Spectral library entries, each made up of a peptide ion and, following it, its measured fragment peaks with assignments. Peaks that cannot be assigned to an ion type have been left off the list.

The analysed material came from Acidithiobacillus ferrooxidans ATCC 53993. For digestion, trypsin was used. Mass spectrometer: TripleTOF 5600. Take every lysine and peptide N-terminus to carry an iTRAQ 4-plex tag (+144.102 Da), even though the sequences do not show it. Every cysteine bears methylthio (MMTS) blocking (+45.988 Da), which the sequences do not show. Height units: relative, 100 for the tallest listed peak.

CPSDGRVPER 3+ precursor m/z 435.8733
175.12 81 y1
214.13 27 int. GR
266.11 38 a1
287.14 11 y2-NH3
294.11 41 b1
304.16 11 y2
313.20 13 int. GRV
384.19 47 y3-NH3
401.21 100 y3
478.19 17 b3
498.26 25 y9-NH3(2+)
500.29 53 y4
513.24 21 int. PSDGR
593.22 34 b4
696.37 36 y6-NH3
713.40 100 y6
811.41 31 y7-NH3
898.44 64 y8-NH3
1012.50 38 y9
Conf.: firm